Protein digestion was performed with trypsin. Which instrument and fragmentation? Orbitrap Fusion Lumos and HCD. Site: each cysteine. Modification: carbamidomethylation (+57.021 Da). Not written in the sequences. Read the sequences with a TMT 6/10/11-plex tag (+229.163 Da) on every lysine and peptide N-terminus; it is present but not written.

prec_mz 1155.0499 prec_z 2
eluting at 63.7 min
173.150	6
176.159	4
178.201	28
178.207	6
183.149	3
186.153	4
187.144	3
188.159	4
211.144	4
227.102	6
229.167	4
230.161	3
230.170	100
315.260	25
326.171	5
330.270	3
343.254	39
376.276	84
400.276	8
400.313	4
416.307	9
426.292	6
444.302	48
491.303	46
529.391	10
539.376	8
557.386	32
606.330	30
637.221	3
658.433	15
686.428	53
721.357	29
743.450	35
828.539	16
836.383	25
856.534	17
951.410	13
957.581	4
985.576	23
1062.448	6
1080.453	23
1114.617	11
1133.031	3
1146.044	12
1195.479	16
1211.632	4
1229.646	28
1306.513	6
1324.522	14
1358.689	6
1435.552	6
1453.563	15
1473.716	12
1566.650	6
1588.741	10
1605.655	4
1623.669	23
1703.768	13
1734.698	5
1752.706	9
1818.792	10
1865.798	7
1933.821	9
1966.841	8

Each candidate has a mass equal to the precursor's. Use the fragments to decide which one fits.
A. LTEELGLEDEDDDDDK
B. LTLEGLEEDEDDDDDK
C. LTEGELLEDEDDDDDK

Option B. Matched b and y ions stand at 22 for A, 30 for B and 22 for C.

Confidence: 99%
Annotation: {"230.170": "tag ion", "315.260": "a1", "343.254": "b1", "376.276": "y1", "416.307": "a2", "426.292": "b2-18", "444.302": "b2", "491.303": "y2", "529.391": "a3", "539.376": "b3-18", "557.386": "b3", "606.330": "y3", "658.433": "a4", "686.428": "b4", "721.357": "y4", "743.450": "b5", "828.539": "a6", "836.383": "y5", "856.534": "b6", "951.410": "y6", "957.581": "a7", "985.576": "b7", "1062.448": "y7-18", "1080.453": "y7", "1114.617": "b8", "1146.044": "precursor-18(2+)", "1195.479": "y8", "1211.632": "b9-18", "1229.646": "b9", "1306.513": "y9-18", "1324.522": "y9", "1358.689": "b10", "1435.552": "y10-18", "1453.563": "y10", "1473.716": "b11", "1566.650": "y11", "1588.741": "b12", "1605.655": "y12-18", "1623.669": "y12", "1703.768": "b13", "1734.698": "y13-18", "1752.706": "y13", "1818.792": "b14", "1865.798": "y14", "1933.821": "b15", "1966.841": "y15"}